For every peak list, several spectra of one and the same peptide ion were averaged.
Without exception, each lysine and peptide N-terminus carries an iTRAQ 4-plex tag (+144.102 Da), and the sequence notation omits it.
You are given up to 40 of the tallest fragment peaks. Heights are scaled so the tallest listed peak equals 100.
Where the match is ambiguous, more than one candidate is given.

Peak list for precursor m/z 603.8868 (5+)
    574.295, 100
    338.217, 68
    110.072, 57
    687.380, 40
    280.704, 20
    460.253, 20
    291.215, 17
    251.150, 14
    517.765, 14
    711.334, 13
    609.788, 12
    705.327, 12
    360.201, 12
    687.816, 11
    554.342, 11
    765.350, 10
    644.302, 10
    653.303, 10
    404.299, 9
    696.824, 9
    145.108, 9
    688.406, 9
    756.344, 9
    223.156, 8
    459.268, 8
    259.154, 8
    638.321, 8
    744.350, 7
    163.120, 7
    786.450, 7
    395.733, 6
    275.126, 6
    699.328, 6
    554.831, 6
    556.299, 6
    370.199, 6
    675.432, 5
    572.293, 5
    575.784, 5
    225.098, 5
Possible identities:
#1 NTVDLVNTHHLHSSS[Phospho]DDEDDRLK [moderate, 65%]
#2 NTVDLVNTHHLHSS[Phospho]SDDEDDRLK [very low, 25%]
#3 NTVDLVNTHHLHS[Phospho]SSDDEDDRLK [very low, 10%]
The doubt is over which residue is modified.
Protein's organism: Mus musculus
Interpreted peaks for the first candidate:
    574.295, 100 [b_4+]
    338.217, 68 [y_4++]
    110.072, 57 [immonium H]
    687.380, 40 [b_5+]
    280.704, 20 [y_3++]
    460.253, 20 [y_6++]
    291.215, 17 [y_1+]
    251.150, 14 [internal-HL]
    517.765, 14 [y_7++]
    711.334, 13 [n/a]
    609.788, 12 [y_9-H3PO4++]
    705.327, 12 [n/a]
    360.201, 12 [b_2+]
    687.816, 11 [n/a]
    554.342, 11 [n/a]
    765.350, 10 [y_12-H3PO4++]
    644.302, 10 [n/a]
    653.303, 10 [y_10-H3PO4++]
    404.299, 9 [y_2+]
    696.824, 9 [y_11-H3PO4++]
    145.108, 9 [intact tag]
    688.406, 9 [n/a]
    756.344, 9 [n/a]
    223.156, 8 [internal-HL-CO]
    459.268, 8 [b_3+]
    259.154, 8 [b_1+]
    638.321, 8 [n/a]
    744.350, 7 [n/a]
    163.120, 7 [n/a]
    786.450, 7 [b_6+]
    395.733, 6 [y_5++]
    275.126, 6 [internal-HH]
    699.328, 6 [n/a]
    554.831, 6 [n/a]
    556.299, 6 [n/a]
    370.199, 6 [n/a]
    675.432, 5 [y_4+]
    572.293, 5 [n/a]
    575.784, 5 [n/a]
    225.098, 5 [internal-HS]

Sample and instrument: The sample is from Mus musculus. Peptides were fragmented with HCD.